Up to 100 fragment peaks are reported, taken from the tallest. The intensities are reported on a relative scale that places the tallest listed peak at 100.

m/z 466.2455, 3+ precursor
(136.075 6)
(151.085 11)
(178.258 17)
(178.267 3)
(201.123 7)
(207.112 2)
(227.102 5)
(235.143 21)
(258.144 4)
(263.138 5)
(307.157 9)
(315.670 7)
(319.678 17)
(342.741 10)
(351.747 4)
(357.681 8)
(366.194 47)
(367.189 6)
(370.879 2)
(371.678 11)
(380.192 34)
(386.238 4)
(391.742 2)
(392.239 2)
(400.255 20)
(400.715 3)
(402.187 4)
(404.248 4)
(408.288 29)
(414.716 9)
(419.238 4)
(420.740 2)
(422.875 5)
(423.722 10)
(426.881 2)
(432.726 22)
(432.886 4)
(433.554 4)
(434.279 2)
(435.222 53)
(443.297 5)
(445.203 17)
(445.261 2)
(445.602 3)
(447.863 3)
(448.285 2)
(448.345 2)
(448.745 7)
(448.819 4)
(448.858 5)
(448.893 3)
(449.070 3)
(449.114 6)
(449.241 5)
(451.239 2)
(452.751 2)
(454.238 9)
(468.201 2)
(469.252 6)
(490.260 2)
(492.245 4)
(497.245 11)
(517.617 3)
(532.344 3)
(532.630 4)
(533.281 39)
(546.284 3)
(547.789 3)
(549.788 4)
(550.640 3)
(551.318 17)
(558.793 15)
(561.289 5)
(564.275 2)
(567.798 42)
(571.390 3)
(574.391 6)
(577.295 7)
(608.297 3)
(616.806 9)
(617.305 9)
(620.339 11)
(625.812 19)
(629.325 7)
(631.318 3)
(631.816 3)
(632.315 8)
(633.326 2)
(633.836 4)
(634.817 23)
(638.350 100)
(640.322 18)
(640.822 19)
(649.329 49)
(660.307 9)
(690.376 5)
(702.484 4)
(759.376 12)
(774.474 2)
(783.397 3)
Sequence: VYRNPESFKEK (99%)
Chemical formula: C63H97N17O19
Theoretical neutral mass: 1395.7147 Da
Intensity explained: 54%
Cleavages seen: 10 of 10
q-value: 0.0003
Observed mass: 1395.715 Da
Order taken from the database: none
Interpreted peaks: 638.350 -> y5+ | 649.329 -> y10++ | 567.798 -> y9++ | 533.281 -> b4+ | 380.192 -> b6++ | 432.726 -> y7++ | 235.143 -> a2+ | 640.822 -> y10-NH3++ | 625.812 -> b10++ | 640.322 -> y10-H2O++ | 551.318 -> y4+ | 319.678 -> y5++ | 558.793 -> y9-H2O++ | 759.376 -> b6+ | 620.339 -> y5-H2O+ | 497.245 -> b8++ | 371.678 -> b6-NH3++ | 423.722 -> y7-H2O++ | 617.305 -> b10-H2O++ M+1 | 307.157 -> b5-NH3++ | 616.806 -> b10-H2O++ | 315.670 -> b5++ | 136.075 -> imm Y | 263.138 -> b2+ | 561.289 -> b9++ | 227.102 -> PE internal | 492.245 -> ESFK internal | 258.144 -> y2-H2O+ | 419.238 -> b3+ | 404.248 -> y3+ | 386.238 -> y3-H2O+

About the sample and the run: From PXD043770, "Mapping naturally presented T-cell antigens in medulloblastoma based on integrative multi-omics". The sample under study is from Homo sapiens. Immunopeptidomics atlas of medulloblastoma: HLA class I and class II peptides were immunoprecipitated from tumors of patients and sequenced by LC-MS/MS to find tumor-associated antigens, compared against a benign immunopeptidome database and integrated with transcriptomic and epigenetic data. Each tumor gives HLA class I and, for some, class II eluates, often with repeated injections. No protease was added before measurement. Acquisition: CID on Orbitrap Fusion Lumos.